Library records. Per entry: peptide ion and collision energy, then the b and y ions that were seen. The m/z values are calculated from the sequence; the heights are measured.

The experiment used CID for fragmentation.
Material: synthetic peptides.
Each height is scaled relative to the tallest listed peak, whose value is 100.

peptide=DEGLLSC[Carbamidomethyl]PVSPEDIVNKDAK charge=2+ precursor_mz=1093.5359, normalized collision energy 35
    1411.743/100 y13
    1215.622/60 y11
    1128.589/54 y10
    1036.022/48 y19^2+
    971.450/44 b9
    971.501/44 y18^2+
    787.467/26 y7
    1658.805/23 y15
    1571.773/20 y14
    886.448/16 y16^2+
    829.906/16 y15^2+
    1968.922/15 b18
    575.315/13 y5
    902.494/10 y8
    786.390/10 y14^2+
    775.329/9 b7
    1399.605/9 b13
    1058.482/8 b10
    674.383/8 y6
    528.266/6 b5
    415.182/6 b4
    1314.690/6 y12
    1031.537/5 y9
    1512.689/5 b14
    1020.483/5 b19^2+
    1611.757/5 b15
    615.298/4 b6
    706.375/4 y13^2+
    872.382/4 b8
    461.272/3 y4
    333.177/3 y3
    1284.578/3 b12
    1771.890/3 y16
    927.451/3 b17^2+
    984.965/2 b18^2+
    1853.895/2 b17
    1725.800/2 b16
    1155.535/2 b11
    608.314/1 y11^2+

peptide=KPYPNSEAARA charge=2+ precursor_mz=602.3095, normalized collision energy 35
    815.401/100 y8
    978.464/36 y9
    816.389/34 b7
    1075.517/27 y10
    538.262/19 y10^2+
    557.786/17 b10^2+
    489.736/17 y9^2+
    408.204/16 y8^2+
    389.218/15 b3
    226.155/11 b2
    388.230/8 y4
    718.348/4 y7
    517.273/4 y5
    317.193/4 y3
    479.735/3 b9^2+
    246.156/2 y2
    687.346/2 b6
    887.426/1 b8
    300.661/1 b5^2+
    444.217/1 b8^2+
    302.656/1 y6^2+

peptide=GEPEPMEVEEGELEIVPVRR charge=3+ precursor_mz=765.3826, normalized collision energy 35
    941.491/100 y16^2+
    1054.538/75 y18^2+
    1006.012/6 y17^2+
    413.167/5 b4
    827.444/2 y14^2+
    713.388/2 y12^2+
    584.346/2 y10^2+
    648.867/1 y11^2+
    998.414/1 b9
    284.124/1 b3
    892.964/1 y15^2+
    739.494/1 y6
    491.314/1 y8^2+
    981.620/1 y8
    641.260/1 b6
    510.219/1 b5
    868.536/1 y7
    370.250/1 y6^2+
    527.341/1 y4
    1110.663/1 y9
    1296.727/1 y11
    869.371/1 b8
    313.708/1 y5^2+
    555.835/1 y9^2+
    762.923/1 y13^2+
    1127.456/1 b10
    331.220/1 y2
    1184.478/1 b11
    264.174/1 y4^2+
    1167.684/1 y10
    430.288/1 y3
    1119.060/1 y19^2+

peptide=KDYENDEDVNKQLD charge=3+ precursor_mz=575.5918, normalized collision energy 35
    796.365/100 b13^2+
    739.823/65 b12^2+
    617.325/20 y5
    554.725/19 b9^2+
    505.191/6 b8^2+
    1009.375/6 b8
    247.129/5 y2
    675.794/5 b11^2+
    611.747/5 b10^2+
    358.701/5 y6^2+
    447.677/4 b7^2+
    503.282/4 y4
    831.421/3 y7
    894.348/3 b7
    716.394/2 y6
    536.235/2 b4
    765.305/2 b6
    416.214/2 y7^2+
    407.193/1 b3
    1350.581/1 b11
    1108.443/1 b9
    650.278/1 b5
    244.129/1 b2
    375.187/1 y3
    480.735/1 y8^2+
    538.249/1 y9^2+
    309.166/1 y5^2+
    383.156/1 b6^2+
    1222.486/1 b10
    595.270/1 y10^2+
    960.463/1 y8
    252.145/1 y4^2+
    1075.490/1 y9
    204.100/1 b3^2+

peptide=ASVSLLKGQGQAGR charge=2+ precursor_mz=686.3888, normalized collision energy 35
    673.338/100 y7
    801.433/55 y8
    914.517/33 y9
    488.258/15 y5
    557.820/13 y11^2+
    607.354/12 y12^2+
    458.261/9 b5
    616.316/9 y6
    884.520/8 b9
    1027.601/7 y10
    514.304/6 y10^2+
    535.304/6 b11^2+
    571.345/6 b6
    1114.633/6 y11
    756.461/5 b8
    401.220/3 y8^2+
    650.870/3 y13^2+
    303.178/3 y3
    431.236/3 y4
    599.333/3 b13^2+
    345.177/2 b4
    1069.600/2 b11
    1140.637/2 b12
    941.541/2 b10
    699.440/1 b7
    232.140/1 y2
    1197.659/1 b13
    471.274/1 b10^2+
    258.145/1 b3
    350.224/1 b7^2+
    337.172/1 y7^2+
    1213.701/1 y12

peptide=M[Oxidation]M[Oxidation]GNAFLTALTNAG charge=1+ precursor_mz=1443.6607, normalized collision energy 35
    1368.629/100 b13
    1082.501/39 b10
    1297.592/36 b12
    1183.549/27 b11
    969.417/19 b9
    797.332/15 b7
    898.380/12 b8
    907.488/8 y9
    1149.590/6 y12
    760.420/6 y8
    684.248/6 b6
    537.180/4 b5
    978.525/3 y10
    647.336/2 y7
    466.142/2 b4
    546.288/1 y6
    1296.625/1 y13
    1092.568/1 y11
    475.251/1 y5

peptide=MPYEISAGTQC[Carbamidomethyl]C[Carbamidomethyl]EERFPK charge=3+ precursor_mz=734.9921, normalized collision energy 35
    987.938/100 y16^2+
    785.343/69 y13^2+
    906.406/64 y15^2+
    906.871/64 b15^2+
    706.308/38 y11^2+
    677.798/12 y10^2+
    634.291/10 b5
    676.378/10 y5
    392.164/9 b3
    721.323/9 b6
    521.206/8 b4
    741.827/6 y12^2+
    627.274/6 y9^2+
    547.335/5 y4
    849.381/5 b8
    965.451/4 y7
    805.420/3 y6
    391.234/3 y3
    563.244/3 y8^2+
    950.429/2 b9
    792.360/2 b7
    483.229/2 y7^2+
    274.171/2 y4^2+
    1078.487/2 b10
    1125.482/1 y8
    229.101/1 b2
    244.166/1 y2
    403.214/1 y6^2+
    1253.540/1 y9
    1411.609/1 y11
    1656.634/1 b14
    1354.588/1 y10
    1569.678/1 y13

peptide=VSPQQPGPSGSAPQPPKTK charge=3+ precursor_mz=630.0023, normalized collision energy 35
    851.450/100 y17^2+
    674.865/84 y14^2+
    738.894/17 y15^2+
    540.278/17 b5
    795.472/8 y7
    802.923/8 y16^2+
    570.361/6 y5
    398.240/4 y7^2+
    894.966/4 y18^2+
    412.219/2 b4
    285.684/2 y5^2+
    187.108/2 b2
    694.352/1 b7
    637.330/1 b6
    549.301/1 y11^2+
    473.308/1 y4
    1093.527/1 b12
    1097.595/1 y11
    477.274/1 y9^2+
    248.160/1 y2
    1318.639/1 b14
    1010.563/1 y10
    376.255/1 y3
    237.158/1 y4^2+
    871.447/1 b18^2+
    698.420/1 y6
    866.509/1 y8
    953.541/1 y9
    284.160/1 b3
    820.923/1 b17^2+
    1022.490/1 b11
    433.758/1 y8^2+
    935.458/1 b10
    1348.722/1 y14

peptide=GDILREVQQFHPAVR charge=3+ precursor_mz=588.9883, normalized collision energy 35
    442.277/100 y4
    579.336/40 y5
    662.344/35 b11^2+
    1186.621/19 b10
    726.405/18 y6
    1039.553/13 b9
    783.436/13 b7
    795.923/12 b14^2+
    684.367/12 b6
    520.280/12 b9^2+
    911.495/11 b8
    854.463/11 y7
    854.468/11 y14^2+
    740.413/11 y12^2+
    290.172/7 y5^2+
    796.955/7 y13^2+
    456.251/6 b8^2+
    746.389/5 b13^2+
    541.299/4 y9^2+
    555.325/3 b5
    286.140/3 b3
    345.224/3 y3
    710.870/2 b12^2+
    175.119/2 y1
    605.820/2 y10^2+
    363.706/2 y6^2+
    392.222/2 b7^2+
    491.764/2 y8^2+
    593.814/2 b10^2+
    427.735/2 y7^2+
    982.522/1 y8
    274.187/1 y2
    221.642/1 y4^2+
    399.224/1 b4
    342.687/1 b6^2+
    1323.680/1 b11
    1081.590/1 y9
    173.056/1 b2
    173.116/1 y3^2+
    1210.633/1 y10

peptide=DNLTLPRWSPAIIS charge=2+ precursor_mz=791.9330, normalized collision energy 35
    739.412/100 b13^2+
    682.870/88 b12^2+
    1026.573/29 y9
    1364.732/15 b12
    1083.558/15 b9
    626.328/10 b11^2+
    773.419/8 y7
    500.308/8 y5
    1139.657/5 y10
    557.293/4 b5
    1251.648/4 b11
    1240.705/4 y11
    996.526/3 b8
    444.209/3 b4
    810.447/2 b7
    587.340/2 y6
    343.161/2 b3
    677.398/1 y12^2+
    734.420/1 y13^2+
    929.520/1 y8
    654.346/1 b6
    620.856/1 y11^2+
    332.218/1 y3
    230.077/1 b2
    1353.789/1 y12
    570.332/1 y10^2+
    542.283/1 b9^2+
    1180.611/1 b10
    513.790/1 y9^2+
    403.255/1 y4

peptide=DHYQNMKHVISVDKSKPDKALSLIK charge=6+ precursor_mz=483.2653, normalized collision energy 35
    544.215/100 b4
    543.658/60 y15^3+
    660.061/18 y18^3+
    460.313/16 y4
    523.249/16 b13^3+
    443.282/15 y12^3+
    527.730/11 b8^2+
    492.808/11 y9^2+
    573.397/10 y5
    721.932/9 y13^2+
    253.093/8 b2
    514.647/7 y14^3+
    644.434/7 y6
    422.873/6 b10^3+
    600.372/6 y11^2+
    784.370/5 b13^2+
    784.454/5 y21^3+
    633.806/5 b10^2+
    444.282/4 y8^2+
    594.958/4 b15^3+
    400.583/3 y11^3+
    416.156/3 b3
    565.947/3 b14^3+
    658.258/3 b5
    614.375/3 y17^3+
    677.322/3 b11^2+
    772.529/3 y7
    459.200/3 b7^2+
    352.156/3 b8^3+
    385.178/3 b9^3+
    260.197/2 y2
    556.856/2 y10^2+
    664.419/2 y12^2+
    373.281/2 y3
    187.144/2 y3^2+
    812.422/2 b21^3+
    789.298/2 b6
    328.874/2 y9^3+
    147.113/2 y1
    386.768/2 y7^2+
    708.349/2 b18^3+
    814.983/2 y15^2+
    726.856/1 b12^2+
    771.467/1 y14^2+
    917.393/1 b7
    984.609/1 y9
    371.573/1 y10^3+
    702.760/1 y19^3+
    287.202/1 y5^2+
    751.048/1 b19^3+
    395.153/1 b6^2+
    670.007/1 b17^3+
    774.727/1 b20^3+
    258.181/1 y7^3+
    230.660/1 y4^2+
    296.524/1 y8^3+
    746.440/1 y20^3+
    208.582/1 b3^2+
    871.525/1 y16^2+
    272.611/1 b4^2+
    848.417/1 b14^2+
    484.907/1 b12^3+
    887.556/1 y8
    841.432/1 b22^3+
    1053.636/1 y19^2+
    1054.452/1 b8
    891.933/1 b15^2+
    881.495/1 y23^3+
    481.624/1 y13^3+
    1153.521/1 b9
    879.127/1 b23^3+
    989.588/1 y18^2+
    306.469/1 b7^3+
    927.181/1 y24^3+
    1112.704/1 y10
    1004.507/1 b17^2+
    1062.021/1 b18^2+
    1119.156/1 y20^2+
    1199.736/1 y11
    1126.068/1 b19^2+
    130.602/1 y2^2+
    1161.587/1 b20^2+
    1218.129/1 b21^2+

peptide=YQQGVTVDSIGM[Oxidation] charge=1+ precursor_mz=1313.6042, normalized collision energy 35
    1091.537/100 b10
    776.394/57 b7
    891.421/56 b8
    738.334/55 y7
    1022.482/47 y10
    1148.558/40 b11
    894.424/20 y9
    978.453/19 b9
    576.278/18 b5
    677.325/15 b6
    637.286/14 y6
    538.218/8 y5
    423.191/7 y4
    420.188/7 b3
    837.402/7 y8
    477.209/5 b4
    1150.541/2 y11

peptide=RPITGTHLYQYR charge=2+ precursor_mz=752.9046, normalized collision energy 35
    1348.701/100 y11
    674.854/63 y11^2+
    584.317/60 b10^2+
    1330.690/46 b11
    629.304/44 y4
    876.505/40 b8
    1039.568/36 b9
    665.849/31 b11^2+
    438.756/28 b8^2+
    1167.627/26 b10
    879.447/25 y6
    382.214/25 b7^2+
    763.421/25 b7
    1138.564/23 y9
    520.288/23 b9^2+
    626.328/21 y10^2+
    626.362/21 b6
    742.388/20 y5
    1037.516/15 y8
    466.241/13 y3
    569.786/13 y9^2+
    980.495/11 y7
    490.751/10 y7^2+
    1251.648/9 y10
    254.161/9 b2
    468.293/8 b4
    338.182/8 y2
    519.262/7 y8^2+
    440.227/5 y6^2+
    367.245/4 b3
    525.314/4 b5

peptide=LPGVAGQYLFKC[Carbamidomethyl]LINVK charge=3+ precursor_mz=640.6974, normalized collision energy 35
    855.474/100 y15^2+
    777.429/80 y13^2+
    904.000/34 y16^2+
    741.911/26 y12^2+
    826.963/12 y14^2+
    746.423/8 y6
    623.351/6 b7
    786.414/4 b8
    438.271/4 b5
    367.234/4 b4
    511.297/3 y8^2+
    780.934/3 b14^2+
    1021.586/3 y8
    473.308/2 y4
    887.490/2 b16^2+
    1046.567/2 b10
    724.392/2 b13^2+
    874.518/2 y7
    899.499/2 b9
    586.392/2 y5
    837.955/2 b15^2+
    360.224/2 y3
    211.144/2 b2
    373.715/2 y6^2+
    713.400/2 y11^2+
    268.166/1 b3
    567.839/1 y9^2+
    587.835/1 b11^2+
    667.850/1 b12^2+
    649.370/1 y10^2+
    495.293/1 b6
    1134.670/1 y9
    246.181/1 y2
    1174.662/1 b11
    1297.734/1 y10
    1447.777/1 b13
    237.158/1 y4^2+
    1334.693/1 b12
    1425.792/1 y11
    1560.861/1 b14